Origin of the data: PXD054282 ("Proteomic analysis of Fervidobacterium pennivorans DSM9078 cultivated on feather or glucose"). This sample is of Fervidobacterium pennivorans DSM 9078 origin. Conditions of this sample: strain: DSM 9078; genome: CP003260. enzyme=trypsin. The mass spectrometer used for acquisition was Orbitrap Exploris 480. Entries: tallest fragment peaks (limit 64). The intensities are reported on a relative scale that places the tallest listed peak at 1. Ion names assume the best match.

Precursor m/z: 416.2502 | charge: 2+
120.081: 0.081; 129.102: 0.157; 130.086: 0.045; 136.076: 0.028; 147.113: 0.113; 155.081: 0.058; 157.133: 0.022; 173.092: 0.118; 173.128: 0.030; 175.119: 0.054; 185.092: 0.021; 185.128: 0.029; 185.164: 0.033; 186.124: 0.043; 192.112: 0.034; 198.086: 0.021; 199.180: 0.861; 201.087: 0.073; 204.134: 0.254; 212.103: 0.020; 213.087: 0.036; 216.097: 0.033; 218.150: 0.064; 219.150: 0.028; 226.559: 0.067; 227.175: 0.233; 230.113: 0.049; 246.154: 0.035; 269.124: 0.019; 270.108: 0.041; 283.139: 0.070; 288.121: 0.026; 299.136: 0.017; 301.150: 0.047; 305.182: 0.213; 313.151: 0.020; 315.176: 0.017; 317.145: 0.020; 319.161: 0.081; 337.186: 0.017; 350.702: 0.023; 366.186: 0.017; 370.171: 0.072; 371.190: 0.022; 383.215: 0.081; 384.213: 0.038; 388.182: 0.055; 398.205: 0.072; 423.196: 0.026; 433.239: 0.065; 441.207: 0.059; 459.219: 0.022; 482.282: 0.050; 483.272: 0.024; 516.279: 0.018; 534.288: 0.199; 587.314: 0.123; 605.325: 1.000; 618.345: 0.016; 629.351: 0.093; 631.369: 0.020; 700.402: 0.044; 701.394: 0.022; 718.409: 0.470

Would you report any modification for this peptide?
No reportable modification.

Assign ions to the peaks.
147.113: y1 +K
218.150: y2 +A
305.182: y3 +S
433.239: y4 +Q
534.288: y5 +T
605.325: y6 +A
718.409: y7 +L
227.175: b2 +IL
129.102: y1-H2O
130.086: y1-NH3
516.279: y5-H2O
587.314: y6-H2O
700.402: y7-H2O
350.702: y7-H2O++
199.180: a2
155.081: internal-AT-H2O
157.133: internal-LA-CO
173.092: internal-AT
185.128: internal-LA
198.086: internal-QS-H2O
212.103: internal-TQ-H2O
216.097: internal-QS
230.113: internal-TQ
283.139: internal-ATQ-H2O
299.136: internal-TQS-H2O
301.150: internal-ATQ
317.145: internal-TQS
388.182: internal-ATQS

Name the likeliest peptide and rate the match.
ILATQSAK (almost certain)

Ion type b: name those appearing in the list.
b2.

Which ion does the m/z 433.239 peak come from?
Peak at m/z 433.239, assigned y4: the last 4 residues (QSAK), charge 1+.

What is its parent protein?
Uncharacterized protein (Ferpe_1343, H9UD27), residues 471 to 478.